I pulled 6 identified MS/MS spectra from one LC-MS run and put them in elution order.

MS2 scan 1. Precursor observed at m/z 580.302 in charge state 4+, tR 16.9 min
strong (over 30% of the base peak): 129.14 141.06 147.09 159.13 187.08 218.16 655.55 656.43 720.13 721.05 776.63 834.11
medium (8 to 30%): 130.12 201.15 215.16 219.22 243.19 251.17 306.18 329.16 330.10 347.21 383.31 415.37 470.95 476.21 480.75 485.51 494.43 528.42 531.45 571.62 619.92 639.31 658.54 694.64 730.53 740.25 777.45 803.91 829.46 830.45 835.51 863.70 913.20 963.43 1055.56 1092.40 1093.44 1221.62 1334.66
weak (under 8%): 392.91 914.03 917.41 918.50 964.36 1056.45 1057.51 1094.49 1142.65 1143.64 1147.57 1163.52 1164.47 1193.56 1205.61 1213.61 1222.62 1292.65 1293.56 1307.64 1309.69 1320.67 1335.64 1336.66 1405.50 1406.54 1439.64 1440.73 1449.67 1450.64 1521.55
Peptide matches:
- TSSAFVGKTPEASPEPKDQTLK (0.90)
Modified residues: none
Molecular formula: C101H164N26O36
Protein match: 26S proteasome non-ATPase regulatory subunit 1 (PSMD1, Q99460)
Fragment ions: y13^2 = 720.13, y1-18 = 129.14, y1 = 147.09, y7 = 829.46, y2-17 = 243.19, y7^2 = 415.37, b4 = 347.21, y16^2 = 863.70, y7 iso1 = 830.45, b4-18 = 329.16, y9 = 1055.56, y13^3 = 480.75, b5 = 494.43, b5-18 = 476.21, y9^2 = 528.42, y17^2 = 913.20, y9 iso1 = 1056.45, y10 = 1142.65, y10 iso1 = 1143.64, y13 = 1439.64, y11 = 1213.61, y13 iso1 = 1440.73

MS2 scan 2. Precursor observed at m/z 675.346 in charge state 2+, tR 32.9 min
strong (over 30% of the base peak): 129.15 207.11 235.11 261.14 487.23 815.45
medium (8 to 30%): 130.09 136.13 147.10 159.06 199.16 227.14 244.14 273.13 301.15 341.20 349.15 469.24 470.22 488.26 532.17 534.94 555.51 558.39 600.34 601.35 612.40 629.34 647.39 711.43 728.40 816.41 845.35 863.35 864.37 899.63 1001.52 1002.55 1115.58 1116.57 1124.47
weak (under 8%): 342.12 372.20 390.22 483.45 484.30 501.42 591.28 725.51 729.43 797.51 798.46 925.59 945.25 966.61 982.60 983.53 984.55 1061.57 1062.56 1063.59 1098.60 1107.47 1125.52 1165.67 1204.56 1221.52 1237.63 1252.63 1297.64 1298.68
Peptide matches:
- SFNWSKLPENK (0.99)
Modified residues: none
Molecular formula: C62H92N16O18
Protein match: Disheveled-associated activator of morphogenesis 1 (DAAM1, Q9Y4D1)
Fragment ions: a2 = 207.11, y4 = 487.23, y2 = 261.14, y7 = 815.45, y1-18 = 129.15, b2 = 235.11, b3 = 349.15, y5 = 600.34, Imm-W = 159.06, y4 iso1 = 488.26, y1 = 147.10, y8 = 1001.52, y7 iso1 = 816.41, y6 = 728.40, b7 = 863.35, y9^2 = 558.39, y2-17 = 244.14, y9 = 1115.58, y4-17 = 470.22, y5^2 = 301.15, y5 iso1 = 601.35, y4-18 = 469.24, y9 iso1 = 1116.57, y8 iso1 = 1002.55, b7-18 = 845.35, y6-17 = 711.43, y3 = 390.22, y7-18 = 797.51, y3-18 = 372.20, y8^2 = 501.42, y6 iso1 = 729.43, y9-17 = 1098.60, y8-17 = 984.55, a9 = 1061.57

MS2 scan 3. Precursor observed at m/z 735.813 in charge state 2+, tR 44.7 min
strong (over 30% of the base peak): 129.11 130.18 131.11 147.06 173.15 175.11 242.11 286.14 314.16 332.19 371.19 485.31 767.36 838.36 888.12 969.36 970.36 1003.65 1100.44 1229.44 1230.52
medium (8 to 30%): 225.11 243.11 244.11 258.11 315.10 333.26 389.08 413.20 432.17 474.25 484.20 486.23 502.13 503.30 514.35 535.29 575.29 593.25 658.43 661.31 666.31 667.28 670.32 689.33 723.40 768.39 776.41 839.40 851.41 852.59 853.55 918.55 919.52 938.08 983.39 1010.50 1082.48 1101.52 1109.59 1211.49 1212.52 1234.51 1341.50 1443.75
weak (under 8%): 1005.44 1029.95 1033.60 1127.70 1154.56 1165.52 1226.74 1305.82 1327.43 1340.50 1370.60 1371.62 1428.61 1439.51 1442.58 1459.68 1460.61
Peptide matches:
- LQEMMATMCQER (0.90)
Protein match: tRNA N6-adenosine threonylcarbamoyltransferase (OSGEP, Q9NPF4)
Fragment ions: b2 = 242.11, y10 = 1229.44, y7 = 838.36, y1 = 175.11, y10 iso1 = 1230.52, y8 = 969.36, y9 = 1100.44, b3 = 371.19, y6 = 767.36, y8 iso1 = 970.36, y2-18 = 286.14, y8^2 = 485.31, y9 iso1 = 1101.52, b2-17 = 225.11, y6 iso1 = 768.39, y7 iso1 = 839.40, y4 = 535.29, b4 = 502.13, y5 = 666.31, b4-18 = 484.20, y10-17 = 1212.52, a4 = 474.25, y10-18 = 1211.49, y3 = 432.17, y9-18 = 1082.48, y11-17 = 1340.50

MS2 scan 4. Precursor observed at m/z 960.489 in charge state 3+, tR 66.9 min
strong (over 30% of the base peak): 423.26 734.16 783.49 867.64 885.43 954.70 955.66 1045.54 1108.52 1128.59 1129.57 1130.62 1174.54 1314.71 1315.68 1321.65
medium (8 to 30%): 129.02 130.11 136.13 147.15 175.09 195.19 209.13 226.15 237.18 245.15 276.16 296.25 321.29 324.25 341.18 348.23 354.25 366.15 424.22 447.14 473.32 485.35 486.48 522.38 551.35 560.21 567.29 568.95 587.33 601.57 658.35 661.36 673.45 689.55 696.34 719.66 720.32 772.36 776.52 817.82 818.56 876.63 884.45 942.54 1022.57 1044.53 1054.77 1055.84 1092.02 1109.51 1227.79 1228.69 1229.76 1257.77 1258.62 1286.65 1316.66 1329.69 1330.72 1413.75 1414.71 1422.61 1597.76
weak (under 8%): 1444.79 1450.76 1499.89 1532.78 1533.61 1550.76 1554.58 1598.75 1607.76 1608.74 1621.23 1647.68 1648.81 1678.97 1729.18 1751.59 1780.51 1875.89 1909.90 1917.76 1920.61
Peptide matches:
- NNHGHIVTVASAAGHVSVPFLLAYCSSK (0.90)
Protein match: Estradiol 17-beta-dehydrogenase 11 (HSD17B11, Q8NBQ5)
Fragment ions: y10 = 1128.59, y10 iso1 = 1129.57, b15^2 = 734.16, y12 = 1314.71, b18-18^2 = 867.64, b16^2 = 783.49, y12 iso1 = 1315.68, b4 = 423.26, y1-18 = 129.02, y13 = 1413.75, b14 = 1329.69, y8 = 884.45, y13 iso1 = 1414.71, b14 iso1 = 1330.72, y5 = 587.33, b7 = 772.36, y4 = 424.22, b18^2 = 876.63, b24^2 = 1228.69, y6 = 658.35, Imm-Y = 136.13, y25^2 = 1257.77, y3 = 321.29, b3 = 366.15, y1 = 147.15, b6 = 673.45, b10^2 = 522.38, b3-18 = 348.23, y21^2 = 1054.77, y11 = 1227.79, b5 = 560.21, b12^2 = 601.57, y14 = 1550.76, y14-18 = 1532.78, y15 = 1607.76, y14-18 iso1 = 1533.61, y15 iso1 = 1608.74, y16 = 1678.97

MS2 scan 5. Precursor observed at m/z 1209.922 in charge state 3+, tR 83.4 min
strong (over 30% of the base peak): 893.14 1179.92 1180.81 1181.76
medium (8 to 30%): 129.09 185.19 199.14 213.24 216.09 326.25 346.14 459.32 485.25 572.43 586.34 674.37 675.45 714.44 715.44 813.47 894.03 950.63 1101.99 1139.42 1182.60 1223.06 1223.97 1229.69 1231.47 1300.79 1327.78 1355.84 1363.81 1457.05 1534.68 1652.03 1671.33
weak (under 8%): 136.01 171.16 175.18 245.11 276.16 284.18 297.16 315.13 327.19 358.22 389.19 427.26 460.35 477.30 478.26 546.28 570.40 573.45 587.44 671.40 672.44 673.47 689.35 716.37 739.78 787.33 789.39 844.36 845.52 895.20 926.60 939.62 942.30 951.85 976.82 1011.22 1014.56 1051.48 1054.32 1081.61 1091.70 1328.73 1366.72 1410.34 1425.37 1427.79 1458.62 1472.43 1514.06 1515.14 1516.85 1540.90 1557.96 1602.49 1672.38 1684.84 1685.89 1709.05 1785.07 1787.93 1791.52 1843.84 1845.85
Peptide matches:
- IVITSSDWQHVSFEVDPTRLEPSESLEENQR (0.98)
Modified residues: none
Molecular formula: C157H243N43O56
Protein match: Neurofibromin (NF1, P21359)
Fragment ions: y15^2 = 893.14, y29^3 = 1139.42, y28^3 = 1101.99, b2 = 213.24, y23^2 = 1363.81, y21^2 = 1231.47, b3 = 326.25, a2 = 185.19, y16^2 = 950.63, y24^2 = 1457.05, y28^2 = 1652.03, y1 = 175.18, b4 = 427.26, y26^2 = 1557.96, y9 = 1091.70, y15 = 1785.07, b16 = 1843.84

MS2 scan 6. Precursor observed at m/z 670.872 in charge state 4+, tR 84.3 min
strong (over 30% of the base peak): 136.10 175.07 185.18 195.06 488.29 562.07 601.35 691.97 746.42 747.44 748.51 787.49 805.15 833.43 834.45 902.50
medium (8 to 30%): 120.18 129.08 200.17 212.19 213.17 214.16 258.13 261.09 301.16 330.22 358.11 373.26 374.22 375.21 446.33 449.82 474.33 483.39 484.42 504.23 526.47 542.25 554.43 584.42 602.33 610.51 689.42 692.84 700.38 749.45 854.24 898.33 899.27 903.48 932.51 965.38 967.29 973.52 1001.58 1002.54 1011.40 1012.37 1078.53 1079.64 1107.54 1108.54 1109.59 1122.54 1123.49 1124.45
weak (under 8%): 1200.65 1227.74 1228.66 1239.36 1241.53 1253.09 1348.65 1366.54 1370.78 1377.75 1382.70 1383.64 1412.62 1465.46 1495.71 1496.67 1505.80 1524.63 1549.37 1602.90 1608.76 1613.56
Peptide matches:
- FQTNHPHIFPYLLVNIGSGVSIVK (0.90)
Modified residues: none
Molecular formula: C127H194N32O32
Protein match: 4'-phosphopantetheine phosphatase (PANK4, Q9NVE7)
Fragment ions: b12^2 = 748.51, y8 = 746.42, b15-18^2 = 902.50, b11^2 = 691.97, b13^2 = 805.15, Imm-Y = 136.10, b8^2 = 488.29, y8 iso1 = 747.44, b9^2 = 562.07, y1-18 = 129.08, y10 = 973.52, Imm-F = 120.18, y7 = 689.42, b2-18 = 258.13, b10^2 = 610.51, b9 = 1122.54, b9 iso1 = 1123.49, y4 = 446.33, y6-18 or y12-18^2 = 584.42, b11 iso1 = 1383.64, b11 = 1382.70, b12 iso1 = 1496.67, b12 = 1495.71, b13 = 1608.76

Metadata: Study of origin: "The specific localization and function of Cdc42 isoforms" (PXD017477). Taxonomy: Homo sapiens. The study asks whether the two splice isoforms of CDC42, the ubiquitous (CDC42u) and the brain isoform (CDC42b), bind different partners. GFP-tagged constitutively active forms of each isoform, and a GFP-only control, were expressed in HEK cells and pulled down with GFP-Trap beads. Co-precipitated proteins were identified by LC-MS/MS with 4 replicates per condition. Protein digestion was performed with trypsin. For these measurements the instrument was Orbitrap Fusion and fragmentation was done by HCD. Fragment m/z values are accurate only to about 0.5.